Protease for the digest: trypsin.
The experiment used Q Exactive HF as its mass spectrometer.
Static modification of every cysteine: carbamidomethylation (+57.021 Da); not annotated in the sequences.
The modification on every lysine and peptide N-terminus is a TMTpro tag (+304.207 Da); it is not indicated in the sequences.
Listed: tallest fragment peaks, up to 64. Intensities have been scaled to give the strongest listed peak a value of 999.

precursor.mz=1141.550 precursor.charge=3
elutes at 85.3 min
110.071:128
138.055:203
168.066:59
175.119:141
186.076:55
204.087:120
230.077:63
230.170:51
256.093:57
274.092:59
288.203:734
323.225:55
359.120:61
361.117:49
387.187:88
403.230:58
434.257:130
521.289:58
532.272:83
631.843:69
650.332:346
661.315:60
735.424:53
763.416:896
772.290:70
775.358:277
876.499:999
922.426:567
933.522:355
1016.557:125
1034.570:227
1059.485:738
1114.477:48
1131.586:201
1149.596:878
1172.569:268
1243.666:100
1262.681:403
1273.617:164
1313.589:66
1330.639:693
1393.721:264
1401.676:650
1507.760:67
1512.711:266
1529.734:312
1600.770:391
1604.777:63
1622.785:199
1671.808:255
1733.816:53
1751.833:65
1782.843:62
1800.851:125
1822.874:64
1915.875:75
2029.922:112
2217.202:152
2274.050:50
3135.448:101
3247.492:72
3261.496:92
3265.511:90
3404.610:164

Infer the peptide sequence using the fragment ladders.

Precursor m/z 1141.550, charge 3+, neutral mass 3421.628 Da.

We read the y series from the C-terminus, starting from water plus a proton (19.018):
y1 175.119: +156.101 = R
y2 288.203: +113.084 = L/I
y3 403.230: +115.027 = D
y4 532.272: +129.042 = E
y5 661.315: +129.043 = E
y6 775.358: +114.043 = N
y7 922.426: +147.068 = F
y8 1059.485: +137.059 = H
y9 1172.569: +113.084 = L/I
y10 1273.617: +101.048 = T
y11 1330.639: +57.022 = G
y12 1401.676: +71.037 = A
y13 1529.734: +128.058 = Q
y14 1600.770: +71.036 = A
y15 1671.808: +71.038 = A
y16 1800.851: +129.043 = E
y17 1915.875: +115.024 = D
y18 2029.922: +114.047 = N
y20 2274.050: +244.128 = possibly F + P, or L/I + M (order not shown)
From the last y ion to the whole peptide (MH+): 1148.59 = an unresolved gap

For the b series, read from the N-terminus and start from a proton (1.007):
b1 434.257: +433.250 = E with the terminal +304.21
b2 521.289: +87.032 = S
b3 650.332: +129.043 = E
b4 763.416: +113.084 = L/I
b5 876.499: +113.083 = L/I
b6 933.522: +57.023 = G
b7 1034.570: +101.048 = T
b8 1149.596: +115.026 = D
b9 1262.681: +113.085 = L/I
b10 1393.721: +131.040 = M
b11 1507.760: +114.039 = N
b12 1622.785: +115.025 = D
b13 1751.833: +129.048 = E
b14 1822.874: +71.041 = A
b ion 3135.448: +1312.574 = an unresolved gap
Delta (MH+ - H2O - last b): 269.18 = possibly L/I + R (order not shown)

The match is the peptide ESELLGTDLMNDEAAQAGTLHFNEEDLR. Its calculated mass is 3421.627 Da. The masses do not tell L from I, so that choice is not read from the ladders.

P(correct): 0.99
Labelled peaks: 876.499 is b5, 763.416 is b4, 1149.596 is b8, 1059.485 is y8, 288.203 is y2, 1330.639 is y11, 1401.676 is y12, 922.426 is y7, 1262.681 is b9, 1600.770 is y14, 933.522 is b6, 650.332 is b3, 1529.734 is y13, 775.358 is y6, 1172.569 is y9, 1512.711 is y13-NH3, 1393.721 is b10, 1671.808 is y15, 1034.570 is b7, 1131.586 is b8-H2O, 1622.785 is b12, 1273.617 is y10, 175.119 is y1, 434.257 is b1, 110.071 is H immonium, 1800.851 is y16, 1016.557 is b7-H2O, 2029.922 is y18, 3135.448 is b26, 387.187 is int. LGTD, 532.272 is y4, 1915.875 is y17, 1507.760 is b11, 1751.833 is b13, 1822.874 is b14, 230.077 is int. ND, 1604.777 is b12-H2O, 1782.843 is y16-H2O, 359.120 is int. NDE, 661.315 is y5, 403.230 is y3, 521.289 is b2, 735.424 is a4, 1733.816 is b13-H2O, 2274.050 is y20, 361.117 is int. MND